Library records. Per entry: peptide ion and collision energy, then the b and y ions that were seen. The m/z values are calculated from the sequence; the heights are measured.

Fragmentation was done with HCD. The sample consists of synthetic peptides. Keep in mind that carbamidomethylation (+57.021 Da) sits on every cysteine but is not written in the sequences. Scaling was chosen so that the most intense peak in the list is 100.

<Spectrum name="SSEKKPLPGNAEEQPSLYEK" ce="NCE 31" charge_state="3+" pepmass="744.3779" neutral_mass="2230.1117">
<mz>1495.739 1461.686 1367.680 1364.633 1307.611 1238.638 1193.568 1122.531 1109.595 1038.558 1029.031 993.489 978.489 964.510 924.515 900.462 896.957 864.446 840.415 836.415 787.888 770.441 748.373 736.388 731.346 684.344 657.357 639.335 619.822 560.304 555.301 552.303 519.783 462.761 439.219 434.250 432.209 385.724 368.697 304.114 276.155 175.071 147.113</mz>
<RelativeIntensity>2.0 4.0 3.0 4.0 3.0 3.0 9.0 19.0 2.0 4.0 3.0 24.0 2.0 4.0 3.0 6.0 4.0 10.0 3.0 2.0 2.0 27.0 17.0 100.0 26.0 16.0 3.0 10.0 17.0 12.0 14.0 9.0 6.0 3.0 27.0 2.0 5.0 2.0 10.0 3.0 14.0 12.0 13.0</RelativeIntensity>
<label>"b14+" "y13+" "b13+" "y12+" "y11+" "b12+" "y10+" "y9+" "b11+" "b10+" "y18++" "y8+" "b18++" "y17++" "b9+" "y16++" "b17++" "y7+" "b16++" "y15++" "y14++" "b7+" "b14++" "y6+" "y13++" "b13++" "b6+" "y5+" "b12++" "b5+" "b11++" "y4+" "b10++" "b9++" "y3+" "b8++" "b4+" "b7++" "y6++" "b3+" "y2+" "b2+" "y1+"</label>
</Spectrum>

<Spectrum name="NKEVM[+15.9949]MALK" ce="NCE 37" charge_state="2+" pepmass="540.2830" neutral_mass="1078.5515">
<mz>965.516 933.453 837.421 820.369 749.332 708.378 618.292 609.310 483.262 471.256 462.274 375.170 372.188 331.234 309.649 260.197 243.145 147.113</mz>
<RelativeIntensity>3.0 2.0 53.0 10.0 10.0 47.0 14.0 26.0 20.0 10.0 29.0 1.0 30.0 33.0 10.0 46.0 32.0 100.0</RelativeIntensity>
<label>"y8+" "b8+" "y7+" "b7+" "b6+" "y6+" "b5+" "y5+" "y8++" "b4+" "y4+" "b6++" "b3+" "y3+" "b5++" "y2+" "b2+" "y1+"</label>
</Spectrum>

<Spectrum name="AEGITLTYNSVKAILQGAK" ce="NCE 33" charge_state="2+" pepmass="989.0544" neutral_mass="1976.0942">
<mz>1606.916 1505.869 1461.795 1392.785 1348.711 1291.737 1128.674 1050.510 1014.631 963.478 927.599 889.015 860.504 828.530 803.962 700.435 696.896 686.372 646.372 629.398 585.324 564.840 516.314 472.240 403.230 371.193 275.171 258.108 218.150 201.087 147.113</mz>
<RelativeIntensity>24.0 21.0 14.0 79.0 13.0 63.0 61.0 4.0 37.0 5.0 21.0 23.0 10.0 39.0 47.0 44.0 27.0 11.0 11.0 26.0 12.0 3.0 56.0 25.0 27.0 28.0 47.0 100.0 4.0 29.0 24.0</RelativeIntensity>
<label>"y15+" "y14+" "b14+" "y13+" "b13+" "y12+" "y11+" "b10+" "y10+" "b9+" "y9+" "y17++" "y16++" "y8+" "y15++" "y7+" "y13++" "b7+" "y12++" "y6+" "b6+" "y11++" "y5+" "b5+" "y4+" "b4+" "y3+" "b3+" "y2+" "b2+" "y1+"</label>
</Spectrum>

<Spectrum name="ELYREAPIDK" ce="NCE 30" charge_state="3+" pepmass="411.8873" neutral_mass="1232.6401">
<mz>691.341 672.356 562.298 552.806 543.314 496.264 472.277 414.732 375.224 262.140 236.642 147.113</mz>
<RelativeIntensity>2.0 3.1 2.0 8.2 10.2 45.9 100.0 24.5 27.5 92.9 40.8 27.5</RelativeIntensity>
<label>"b5+" "y6+" "b4+" "y9++" "y5+" "y8++" "y4+" "y7++" "y3+" "y2+" "y4++" "y1+"</label>
</Spectrum>

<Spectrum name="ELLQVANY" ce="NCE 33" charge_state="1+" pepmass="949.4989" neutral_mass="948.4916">
<mz>654.382 594.288 583.345 484.277 367.161 356.218 296.124 243.134 182.081</mz>
<RelativeIntensity>12.0 3.0 32.0 63.0 5.0 53.0 17.0 100.0 3.0</RelativeIntensity>
<label>"b6+" "y5+" "b5+" "b4+" "y3+" "b3+" "y2+" "b2+" "y1+"</label>
</Spectrum>

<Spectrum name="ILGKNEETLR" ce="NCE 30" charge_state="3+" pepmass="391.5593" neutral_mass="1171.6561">
<mz>946.495 889.474 761.379 647.336 530.293 518.293 473.751 445.241 389.251 288.203 227.175 175.119</mz>
<RelativeIntensity>10.0 5.0 100.0 33.0 36.0 21.0 49.0 20.0 16.0 6.0 5.0 15.0</RelativeIntensity>
<label>"y8+" "y7+" "y6+" "y5+" "y9++" "y4+" "y8++" "y7++" "y3+" "y2+" "b2+" "y1+"</label>
</Spectrum>

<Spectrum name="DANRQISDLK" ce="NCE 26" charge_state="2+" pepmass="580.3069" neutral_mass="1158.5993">
<mz>1013.501 900.417 785.390 703.398 698.358 585.274 575.340 522.793 507.254 487.275 462.256 457.215 450.712 375.224 260.197 187.071 147.113</mz>
<RelativeIntensity>21.0 100.0 7.0 1.0 7.0 3.0 2.0 31.0 1.0 2.0 7.0 2.0 6.0 4.0 94.0 1.0 24.0</RelativeIntensity>
<label>"b9+" "b8+" "b7+" "y6+" "b6+" "b5+" "y5+" "y9++" "b9++" "y8++" "y4+" "b4+" "b8++" "y3+" "y2+" "b2+" "y1+"</label>
</Spectrum>

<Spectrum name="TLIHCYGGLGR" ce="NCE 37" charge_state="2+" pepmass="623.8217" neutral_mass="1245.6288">
<mz>1032.504 1015.503 919.420 902.419 782.361 625.313 622.331 573.298 516.756 465.282 460.214 459.267 402.246 345.224 232.140 215.139 175.119</mz>
<RelativeIntensity>20.0 2.0 59.0 5.0 100.0 2.0 48.0 2.0 6.0 5.0 47.0 19.0 9.0 2.0 3.0 38.0 19.0</RelativeIntensity>
<label>"y9+" "b9+" "y8+" "b8+" "y7+" "b5+" "y6+" "y10++" "y9++" "b4+" "y8++" "y5+" "y4+" "y3+" "y2+" "b2+" "y1+"</label>
</Spectrum>

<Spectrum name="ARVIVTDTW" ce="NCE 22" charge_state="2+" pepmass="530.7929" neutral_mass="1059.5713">
<mz>856.489 755.441 640.414 621.288 539.366 522.219 440.298 428.748 421.172 378.224 327.214 306.145 228.146 205.097</mz>
<RelativeIntensity>100.0 38.0 16.0 5.0 39.0 9.0 16.0 20.0 5.0 4.0 2.0 32.0 1.0 91.0</RelativeIntensity>
<label>"b8+" "b7+" "b6+" "y5+" "b5+" "y4+" "b4+" "b8++" "y3+" "b7++" "b3+" "y2+" "b2+" "y1+"</label>
</Spectrum>

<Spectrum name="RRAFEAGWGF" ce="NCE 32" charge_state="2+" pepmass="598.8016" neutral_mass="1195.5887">
<mz>1040.495 1031.517 974.495 788.416 731.395 660.358 537.246 516.262 487.751 409.187 394.712 384.247 366.201 330.682 313.210 223.108 166.086</mz>
<RelativeIntensity>9.3 7.4 9.3 42.6 9.3 14.8 5.6 90.7 70.4 20.4 64.8 5.6 22.2 94.4 9.3 94.4 100.0</RelativeIntensity>
<label>"y9+" "b9+" "b8+" "b7+" "b6+" "b5+" "y5+" "b9++" "b8++" "y3+" "b7++" "b3+" "b6++" "b5++" "b2+" "y2+" "y1+"</label>
</Spectrum>

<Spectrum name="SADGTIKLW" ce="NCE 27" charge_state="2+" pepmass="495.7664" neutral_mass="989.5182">
<mz>903.493 832.456 786.436 717.429 673.352 660.408 559.360 545.257 452.250 446.276 432.173 331.125 330.708 318.181 274.103 205.097 159.076</mz>
<RelativeIntensity>4.0 100.0 26.0 41.0 3.0 13.0 28.0 4.0 1.0 29.0 4.0 3.0 2.0 14.0 38.0 32.0 95.0</RelativeIntensity>
<label>"y8+" "y7+" "b8+" "y6+" "b7+" "y5+" "y4+" "b6+" "y8++" "y3+" "b5+" "b4+" "y5++" "y2+" "b3+" "y1+" "b2+"</label>
</Spectrum>

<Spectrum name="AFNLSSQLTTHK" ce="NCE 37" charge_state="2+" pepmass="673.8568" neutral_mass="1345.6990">
<mz>1128.601 1014.558 901.474 814.442 727.410 599.351 564.804 533.272 507.783 486.267 451.241 446.240 407.725 385.219 333.156 284.172 219.113 147.113</mz>
<RelativeIntensity>26.0 25.0 100.0 44.0 13.0 23.0 4.0 3.0 3.0 39.0 5.0 6.0 2.0 36.0 77.0 53.0 77.0 11.0</RelativeIntensity>
<label>"y10+" "y9+" "y8+" "y7+" "y6+" "y5+" "y10++" "b5+" "y9++" "y4+" "y8++" "b4+" "y7++" "y3+" "b3+" "y2+" "b2+" "y1+"</label>
</Spectrum>